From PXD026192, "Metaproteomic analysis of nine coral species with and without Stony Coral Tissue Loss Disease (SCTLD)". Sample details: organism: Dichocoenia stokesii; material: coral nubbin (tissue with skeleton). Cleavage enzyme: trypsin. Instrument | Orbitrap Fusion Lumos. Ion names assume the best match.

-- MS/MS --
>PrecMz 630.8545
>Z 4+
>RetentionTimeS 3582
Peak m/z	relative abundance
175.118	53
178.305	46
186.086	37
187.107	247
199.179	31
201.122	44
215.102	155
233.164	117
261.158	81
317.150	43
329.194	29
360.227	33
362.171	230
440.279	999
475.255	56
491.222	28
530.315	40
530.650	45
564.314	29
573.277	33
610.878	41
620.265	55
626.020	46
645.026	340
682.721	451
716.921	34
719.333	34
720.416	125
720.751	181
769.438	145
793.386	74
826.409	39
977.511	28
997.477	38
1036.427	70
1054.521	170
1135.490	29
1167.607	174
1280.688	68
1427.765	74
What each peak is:
| m/z | ion |
|---|---|
| 175.118 | y1 |
| 329.194 | y3 |
| 440.279 | y8^2 |
| 610.878 | y11^2 |
| 716.921 | y13^2 |
| 530.315 | y14^3 |
| 626.020 | y17^3 |
| 645.026 | y18^3 |
| 682.721 | y19^3 |
| 720.416 | y20^3 |
| 769.438 | y21^3 |
| 215.102 | b2 |
| 362.171 | b3 |
| 475.255 | b4 |
| 1167.607 | b11-H2O |
| 187.107 | a2 |
| 233.164 | int(FI-CO) |
| 261.158 | int(FI) |
| 360.227 | int(VFI) |
| 530.650 | y14^3 iso1 |
| 720.751 | y20^3 iso1 |
Peptide matches:
- N[+0.9840]VFIIGATN[+0.9840]RPDIIDPAILRPGR (confidence 90%)
- N[+0.9840]VFIIGATNRPDIIDPAILRPGR via the M+1 peak (confidence 5%)
The 1 Da shift has two readings: isotope or deamidation.
Monoisotopic mass: 2519.3860 Da
Precursor error: +1.1 ppm
Share of listed intensity explained: 79%
Bonds covered: 11 of 22